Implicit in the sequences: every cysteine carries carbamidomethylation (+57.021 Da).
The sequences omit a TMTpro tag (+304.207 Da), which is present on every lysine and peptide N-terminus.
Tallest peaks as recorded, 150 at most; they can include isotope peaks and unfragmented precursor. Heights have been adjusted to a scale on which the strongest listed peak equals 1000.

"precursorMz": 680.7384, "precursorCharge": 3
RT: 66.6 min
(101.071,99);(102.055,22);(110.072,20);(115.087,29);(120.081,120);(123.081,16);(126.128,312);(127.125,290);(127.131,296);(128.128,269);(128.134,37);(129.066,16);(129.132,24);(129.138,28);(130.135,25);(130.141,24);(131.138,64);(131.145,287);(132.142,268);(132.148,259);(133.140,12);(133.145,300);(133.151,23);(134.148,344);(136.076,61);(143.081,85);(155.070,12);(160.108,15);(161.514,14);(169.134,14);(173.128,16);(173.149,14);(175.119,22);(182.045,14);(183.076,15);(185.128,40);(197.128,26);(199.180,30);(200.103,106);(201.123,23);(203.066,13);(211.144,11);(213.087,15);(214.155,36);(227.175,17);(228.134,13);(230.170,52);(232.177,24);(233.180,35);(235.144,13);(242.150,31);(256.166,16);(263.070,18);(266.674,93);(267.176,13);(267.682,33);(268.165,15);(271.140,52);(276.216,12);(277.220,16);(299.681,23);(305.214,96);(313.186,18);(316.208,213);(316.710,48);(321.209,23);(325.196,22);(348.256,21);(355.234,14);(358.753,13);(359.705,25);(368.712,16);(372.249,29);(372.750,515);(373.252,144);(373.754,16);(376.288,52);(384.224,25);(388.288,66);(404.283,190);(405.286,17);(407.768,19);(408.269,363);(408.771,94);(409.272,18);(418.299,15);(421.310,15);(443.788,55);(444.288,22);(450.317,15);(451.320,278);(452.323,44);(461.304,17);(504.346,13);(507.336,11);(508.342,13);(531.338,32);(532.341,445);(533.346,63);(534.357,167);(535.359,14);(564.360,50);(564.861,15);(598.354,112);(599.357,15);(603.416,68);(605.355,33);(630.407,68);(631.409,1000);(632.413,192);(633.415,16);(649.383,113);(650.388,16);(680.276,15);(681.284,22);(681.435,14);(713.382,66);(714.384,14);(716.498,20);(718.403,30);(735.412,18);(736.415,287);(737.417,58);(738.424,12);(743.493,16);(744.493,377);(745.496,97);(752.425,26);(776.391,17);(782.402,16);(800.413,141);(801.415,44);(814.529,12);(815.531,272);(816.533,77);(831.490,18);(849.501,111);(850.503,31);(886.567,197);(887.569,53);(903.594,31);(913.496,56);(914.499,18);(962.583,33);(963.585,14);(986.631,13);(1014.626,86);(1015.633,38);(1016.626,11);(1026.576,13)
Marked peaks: 451.320 y1, 598.354 y2, 299.681 y2++, 713.382 y3, 800.413 y4, 913.496 y5, 1026.576 y6, 404.283 b1, 532.341 b2, 631.409 b3, 744.493 b4, 815.531 b5, 886.567 b6, 1014.626 b7, 534.357 y2-CH4SO, 267.682 y2-CH4SO++, 649.383 y3-CH4SO, 736.415 y4-CH4SO, 782.402 y4-H2O, 849.501 y5-CH4SO, 962.583 y6-CH4SO, 376.288 a1, 504.346 a2, 603.416 a3, 716.498 a4, 986.631 a7, 115.087 internal AA-CO, 143.081 internal AA, 173.128 internal LS-CO, 185.128 internal LA, 199.180 internal LL-CO, 200.103 internal AQ, 201.123 internal LS, 203.066 internal SD, 214.155 internal QL-CO, 227.175 internal LL, 228.134 internal QV, 242.150 internal QL, 256.166 internal LAA, 263.070 internal DM(ox), 271.140 internal AAQ, 313.186 internal AQL, 355.234 internal QLL, 384.224 internal LAAQ, 101.071 immonium Q, 305.214 intact tag, 126.128 reporter, 127.125 reporter, 127.131 reporter, 128.128 reporter, 128.134 reporter, 129.132 reporter, 129.138 reporter, 130.135 reporter, 130.141 reporter, 131.138 reporter, 131.145 reporter, 132.142 reporter, 132.148 reporter, 133.140 reporter, 133.145 reporter, 133.151 reporter, 134.148 reporter, 405.286 b1 13C, 452.323 y1 13C, 533.346 b2 13C, 535.359 y2-CH4SO 13C, 599.357 y2 13C, 632.413 b3 13C, 633.415 b3 13C2, 650.388 y3-CH4SO 13C, 714.384 y3 13C, 737.417 y4-CH4SO 13C, 738.424 y4-CH4SO 13C2, 745.496 b4 13C, 801.415 y4 13C, 816.533 b5 13C, 850.503 y5-CH4SO 13C, 887.569 b6 13C, 914.499 y5 13C, 963.585 y6-CH4SO 13C, 1015.633 b7 13C
Rank 1: VQVLAAQLLSDM(ox)K - 0.99
Elemental formula: C78[13C]14H160N18[15N]4O26S
Measured neutral mass: 2039.193 Da
Order not shown by the fragments: none

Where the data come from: The sample originates from Homo sapiens. Recorded for this sample: strain: HEK293; material: cells; fraction: 2. Proteins were subjected to digestion with trypsin. The instrument in this experiment was Q Exactive; ions were fragmented by HCD.